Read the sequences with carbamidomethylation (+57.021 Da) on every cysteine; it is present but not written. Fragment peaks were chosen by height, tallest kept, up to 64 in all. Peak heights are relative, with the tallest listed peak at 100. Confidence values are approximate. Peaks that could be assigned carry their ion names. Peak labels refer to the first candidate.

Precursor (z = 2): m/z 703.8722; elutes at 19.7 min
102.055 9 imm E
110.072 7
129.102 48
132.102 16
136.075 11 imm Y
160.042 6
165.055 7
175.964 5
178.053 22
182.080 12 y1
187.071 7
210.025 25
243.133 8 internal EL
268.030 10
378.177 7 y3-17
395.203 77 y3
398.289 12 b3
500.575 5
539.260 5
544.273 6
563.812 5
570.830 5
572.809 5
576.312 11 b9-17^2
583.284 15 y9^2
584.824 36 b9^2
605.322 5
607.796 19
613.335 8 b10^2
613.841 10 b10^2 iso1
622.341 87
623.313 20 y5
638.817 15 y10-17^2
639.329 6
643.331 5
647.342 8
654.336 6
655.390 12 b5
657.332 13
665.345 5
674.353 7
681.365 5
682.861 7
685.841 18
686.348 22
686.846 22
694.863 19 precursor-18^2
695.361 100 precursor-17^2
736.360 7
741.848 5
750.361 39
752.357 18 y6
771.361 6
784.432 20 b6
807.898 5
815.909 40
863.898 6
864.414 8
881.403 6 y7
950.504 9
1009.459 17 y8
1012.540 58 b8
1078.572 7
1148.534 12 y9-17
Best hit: IKRQEELDRGY (prob. 99%)
Mods: none | Calculated mass: 1405.7314 Da | Error: -1.1 ppm | Cleavages seen: 8 of 10 | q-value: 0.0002 | Organism: Homo sapiens | Stretches of unproven order: I1-K2, L7-D8

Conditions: Organism: Homo sapiens. Sample details: material: prefrontal cortex, sarkosyl-insoluble filament extract; clinical group: FTLD-TDP type C; extract: sarkosyl-insoluble, chymotrypsin digest; fraction: 1. Proteolysis: chymotrypsin. Instrument: Q Exactive Plus, HCD.